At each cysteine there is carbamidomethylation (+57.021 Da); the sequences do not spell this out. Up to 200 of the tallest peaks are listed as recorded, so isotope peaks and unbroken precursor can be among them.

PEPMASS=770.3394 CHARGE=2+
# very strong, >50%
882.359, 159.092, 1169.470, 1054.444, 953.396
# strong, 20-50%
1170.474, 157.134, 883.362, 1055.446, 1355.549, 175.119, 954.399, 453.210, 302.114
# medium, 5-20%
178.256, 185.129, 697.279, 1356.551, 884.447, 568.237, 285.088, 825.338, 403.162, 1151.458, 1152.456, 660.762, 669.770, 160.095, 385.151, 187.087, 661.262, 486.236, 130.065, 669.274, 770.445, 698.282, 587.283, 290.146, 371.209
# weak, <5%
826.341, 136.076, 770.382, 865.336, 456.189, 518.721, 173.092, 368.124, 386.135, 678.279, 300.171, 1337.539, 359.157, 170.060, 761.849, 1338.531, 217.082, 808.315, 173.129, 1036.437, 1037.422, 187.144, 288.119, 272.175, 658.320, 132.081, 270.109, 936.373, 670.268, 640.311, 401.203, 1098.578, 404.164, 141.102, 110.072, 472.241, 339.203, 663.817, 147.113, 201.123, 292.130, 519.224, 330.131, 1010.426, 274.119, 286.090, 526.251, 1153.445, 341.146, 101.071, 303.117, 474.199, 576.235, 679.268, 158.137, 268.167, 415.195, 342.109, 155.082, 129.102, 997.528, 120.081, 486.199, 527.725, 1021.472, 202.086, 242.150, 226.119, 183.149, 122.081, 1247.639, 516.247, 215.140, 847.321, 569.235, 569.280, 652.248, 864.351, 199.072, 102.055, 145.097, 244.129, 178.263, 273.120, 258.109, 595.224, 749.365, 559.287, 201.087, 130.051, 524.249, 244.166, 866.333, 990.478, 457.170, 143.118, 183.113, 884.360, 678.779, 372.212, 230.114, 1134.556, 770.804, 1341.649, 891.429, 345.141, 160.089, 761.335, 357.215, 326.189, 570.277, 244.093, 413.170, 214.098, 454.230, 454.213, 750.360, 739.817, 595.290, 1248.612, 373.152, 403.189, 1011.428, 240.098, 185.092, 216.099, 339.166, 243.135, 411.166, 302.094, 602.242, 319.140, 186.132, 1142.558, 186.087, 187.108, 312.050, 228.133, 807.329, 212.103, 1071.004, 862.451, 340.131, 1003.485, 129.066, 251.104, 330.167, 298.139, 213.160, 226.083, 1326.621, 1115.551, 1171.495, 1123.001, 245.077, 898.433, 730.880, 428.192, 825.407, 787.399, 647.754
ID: ALWDTAGQEDYDR, probability 99%
Formula: C66H94N18O25
Theoretical neutral mass: 1538.6638 Da
Precursor error: +0.3 ppm
Intensity explained: 79%
Measured neutral mass: 1538.664 Da
Order taken from the database: A1-L2
Fragment matches: 882.359 (y7); 159.092 (immonium W); 1169.470 (y10); 1054.444 (y9); 953.396 (y8); 1170.474 (y10 iso1); 157.134 (a2); 883.362 (y7 iso1); 1055.446 (y9 iso1); 1355.549 (y11); 175.119 (y1); 954.399 (y8 iso1); 453.210 (y3); 302.114 (internal-WD); 185.129 (b2); 697.279 (y5); 1356.551 (y11 iso1); 568.237 (y4); 825.338 (y6); 403.162 (internal-WDT); 1151.458 (y10-H2O); 1152.456 (y10-H2O iso1); 669.770 (y11-NH3²⁺); 160.095 (immonium W iso1); 385.151 (internal-WDT-H2O); 486.236 (b4); 669.274 (y11-H2O²⁺); 698.282 (y5 iso1); 587.283 (b5); 290.146 (y2); 371.209 (b3); 826.341 (y6 iso1); 136.076 (immonium Y); 865.336 (y7-NH3); 518.721 (y9-H2O²⁺); 173.092 (internal-TA); 678.279 (y11²⁺); 300.171 (internal-LW); 1337.539 (y11-H2O); 1338.531 (y11-H2O iso1); 217.082 (internal-DT); 808.315 (y6-NH3); 1036.437 (y9-H2O); 1037.422 (y9-NH3); 288.119 (internal-DTA); 272.175 (internal-LW-CO); 658.320 (b6); 270.109 (internal-DTA-H2O); 936.373 (y8-NH3); 670.268 (y11-NH3²⁺ iso1); 640.311 (b6-H2O); 404.164 (internal-WDT iso1); 519.224 (y9-H2O²⁺ iso1); 274.119 (internal-WD-CO); 101.071 (immonium Q); 303.117 (internal-WD iso1); 474.199 (internal-WDTA); 576.235 (y10-H2O²⁺); 679.268 (y5-H2O); 158.137 (a2 iso1); 415.195 (internal-LWD); 155.082 (internal-TA-H2O); 527.725 (y9²⁺); 516.247 (internal-LWDT); 864.351 (y7-H2O); 199.072 (internal-DT-H2O); 102.055 (immonium E); 145.097 (internal-TA-CO); 273.120 (y2-NH3); 258.109 (internal-QE); 559.287 (a5); 866.333 (y7-NH3 iso1); 884.360 (y7 iso2); 678.779 (y11²⁺ iso1); 372.212 (b3 iso1); 230.114 (internal-TAG); 345.141 (internal-DTAG); 761.335 (precursor-H2O²⁺); 413.170 (y6²⁺); 454.213 (y3 iso1); 240.098 (internal-QE-H2O); 186.132 (b2 iso1); 186.087 (internal-GQ); 807.329 (y6-H2O); 212.103 (internal-TAG-H2O); 129.066 (internal-AG); 245.077 (internal-ED)

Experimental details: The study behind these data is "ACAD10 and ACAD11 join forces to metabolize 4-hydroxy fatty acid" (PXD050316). Source species: Homo sapiens. Sample conditions: material: cell lysate affinity pull-down; extract: anti-HA pull-down. For digestion, trypsin was used. The mass spectrometer used was Orbitrap Fusion Lumos, with HCD as the fragmentation method.